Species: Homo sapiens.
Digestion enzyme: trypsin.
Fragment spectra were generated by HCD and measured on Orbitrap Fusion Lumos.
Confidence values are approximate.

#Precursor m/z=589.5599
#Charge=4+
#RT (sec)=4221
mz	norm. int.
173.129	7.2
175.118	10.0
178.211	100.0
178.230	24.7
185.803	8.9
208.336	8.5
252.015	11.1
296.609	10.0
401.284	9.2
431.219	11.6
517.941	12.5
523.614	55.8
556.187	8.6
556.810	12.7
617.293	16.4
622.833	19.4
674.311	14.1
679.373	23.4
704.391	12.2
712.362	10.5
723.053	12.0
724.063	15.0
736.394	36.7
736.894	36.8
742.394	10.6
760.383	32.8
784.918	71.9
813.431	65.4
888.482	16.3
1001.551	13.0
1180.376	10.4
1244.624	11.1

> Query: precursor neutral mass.
Evaluating 4 × (m/z − 1.00728) gives 2354.210 Da.

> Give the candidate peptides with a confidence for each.
  STK(+114.04)ADIGPNLDQLKDDEILR (0.99)

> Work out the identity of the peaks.
y1 175.12
y3 401.28
y6 760.38
y7 888.48
y8 1001.55
y10 1244.62
y10 2+ 622.83
y11 2+ 679.37
y12 2+ 736.39
y13 2+ 784.92
y13 3+ 523.61
y14 2+ 813.43
y18 3+ 723.05
b3 431.22
b5 617.29
y9-NH3 2+ 556.81
b6-H2O 712.36
y12 2+ 13C 736.89

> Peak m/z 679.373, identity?
For m/z 679.373, the assignment is y11 2+: the last 11 residues (LDQLKDDEILR), charge 2+.

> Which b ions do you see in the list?
b3 and b5.

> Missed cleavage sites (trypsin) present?
Cleavage did not occur after K14; the total is 1.